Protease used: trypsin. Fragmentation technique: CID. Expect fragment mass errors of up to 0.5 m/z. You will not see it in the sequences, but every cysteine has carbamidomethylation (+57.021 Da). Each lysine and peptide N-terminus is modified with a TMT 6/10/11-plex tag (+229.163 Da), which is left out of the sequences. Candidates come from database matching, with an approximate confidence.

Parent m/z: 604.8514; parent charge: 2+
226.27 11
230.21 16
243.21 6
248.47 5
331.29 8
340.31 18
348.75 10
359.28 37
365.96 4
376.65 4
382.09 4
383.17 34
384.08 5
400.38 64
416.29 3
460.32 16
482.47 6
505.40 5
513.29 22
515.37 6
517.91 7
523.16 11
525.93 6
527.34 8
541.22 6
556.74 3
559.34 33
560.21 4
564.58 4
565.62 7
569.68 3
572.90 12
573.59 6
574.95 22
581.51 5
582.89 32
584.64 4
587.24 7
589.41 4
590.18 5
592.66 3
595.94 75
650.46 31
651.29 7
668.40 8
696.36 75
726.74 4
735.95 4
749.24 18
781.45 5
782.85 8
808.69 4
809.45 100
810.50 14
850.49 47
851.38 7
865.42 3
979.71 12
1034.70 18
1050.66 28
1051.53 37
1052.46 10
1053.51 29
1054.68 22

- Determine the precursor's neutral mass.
  Neutral mass = 2 × (m/z − 1.00728) = 1207.688 Da.

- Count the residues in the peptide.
  The peptide has 9 residues.

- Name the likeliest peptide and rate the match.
  ETVHIPGAR
How sure: very high

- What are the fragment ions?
  y4 = 400.38; y5 = 513.29; y6 = 650.46; y7 = 749.24; y8 = 850.49; b1 = 359.28; b2 = 460.32; b3 = 559.34; b4 = 696.36; b4^2 = 348.75; b5 = 809.45; b8 = 1034.70; b3-H2O = 541.22; a1 = 331.29; a4 = 668.40; a5 = 781.45; prec-H2O^2 = 595.94; b3 M+1 = 560.21; y6 M+1 = 651.29; b5 M+1 = 810.50; y8 M+1 = 851.38

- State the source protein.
  Probable E3 ubiquitin-protein ligase HECTD4 (HECTD4, Q9Y4D8, Homo sapiens), residues 651 to 659; number of other genes with the same peptide: 1.

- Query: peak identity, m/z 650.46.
  Ion y6 is the peak at m/z 650.46: the last 6 residues (HIPGAR), charge 1+.

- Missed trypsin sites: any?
  Zero missed sites.